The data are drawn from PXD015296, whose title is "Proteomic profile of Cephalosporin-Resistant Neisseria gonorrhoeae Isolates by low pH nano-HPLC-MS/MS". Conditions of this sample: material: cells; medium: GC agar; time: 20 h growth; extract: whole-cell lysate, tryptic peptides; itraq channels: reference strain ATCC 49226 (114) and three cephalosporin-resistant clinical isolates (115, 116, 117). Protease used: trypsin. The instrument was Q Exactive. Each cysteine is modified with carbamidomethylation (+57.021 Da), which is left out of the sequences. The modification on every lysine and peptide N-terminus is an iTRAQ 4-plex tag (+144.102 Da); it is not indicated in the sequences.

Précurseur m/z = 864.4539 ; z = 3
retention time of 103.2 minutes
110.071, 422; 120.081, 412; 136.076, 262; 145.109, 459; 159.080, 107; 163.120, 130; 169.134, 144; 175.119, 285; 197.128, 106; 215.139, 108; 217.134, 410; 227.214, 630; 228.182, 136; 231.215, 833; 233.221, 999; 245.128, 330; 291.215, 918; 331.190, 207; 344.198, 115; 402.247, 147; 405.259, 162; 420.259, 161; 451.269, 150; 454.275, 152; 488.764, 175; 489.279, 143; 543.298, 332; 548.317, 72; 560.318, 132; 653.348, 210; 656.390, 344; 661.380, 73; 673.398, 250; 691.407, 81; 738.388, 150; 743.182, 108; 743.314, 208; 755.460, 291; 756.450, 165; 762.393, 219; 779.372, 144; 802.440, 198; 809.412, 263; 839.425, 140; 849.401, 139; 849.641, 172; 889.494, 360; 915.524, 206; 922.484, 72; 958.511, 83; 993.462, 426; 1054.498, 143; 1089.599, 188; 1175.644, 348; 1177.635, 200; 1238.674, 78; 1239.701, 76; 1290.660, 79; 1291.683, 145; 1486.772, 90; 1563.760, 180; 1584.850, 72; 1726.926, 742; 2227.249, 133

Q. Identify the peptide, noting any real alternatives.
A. KEDLDSLTDEEIIELASNLR, 0.90

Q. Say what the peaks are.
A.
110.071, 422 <none>; 120.081, 412 <none>; 136.076, 262 <none>; 145.109, 459 <cleaved tag>; 159.080, 107 <none>; 163.120, 130 <none>; 169.134, 144 <none>; 175.119, 285 <y1>; 197.128, 106 <none>; 215.139, 108 <none>; 217.134, 410 <none>; 227.214, 630 <none>; 228.182, 136 <none>; 231.215, 833 <none>; 233.221, 999 <none>; 245.128, 330 <none>; 291.215, 918 <none>; 331.190, 207 <b3^2>; 344.198, 115 <none>; 402.247, 147 <y3>; 405.259, 162 <none>; 420.259, 161 <none>; 451.269, 150 <none>; 454.275, 152 <none>; 488.764, 175 <b6^2>; 489.279, 143 <y4>; 543.298, 332 <y5-17>; 548.317, 72 <none>; 560.318, 132 <y5>; 653.348, 210 <b9^2>; 656.390, 344 <none>; 661.380, 73 <b3>; 673.398, 250 <y6>; 691.407, 81 <none>; 738.388, 150 <none>; 743.182, 108 <none>; 743.314, 208 <none>; 755.460, 291 <none>; 756.450, 165 <b4-18>; 762.393, 219 <none>; 779.372, 144 <none>; 802.440, 198 <y7>; 809.412, 263 <none>; 839.425, 140 <none>; 849.401, 139 <none>; 849.641, 172 <none>; 889.494, 360 <b5>; 915.524, 206 <y8>; 922.484, 72 <none>; 958.511, 83 <b6-18>; 993.462, 426 <none>; 1054.498, 143 <none>; 1089.599, 188 <b7>; 1175.644, 348 <none>; 1177.635, 200 <none>; 1238.674, 78 <none>; 1239.701, 76 <none>; 1290.660, 79 <none>; 1291.683, 145 <none>; 1486.772, 90 <none>; 1563.760, 180 <b11>; 1584.850, 72 <none>; 1726.926, 742 <none>; 2227.249, 133 <none>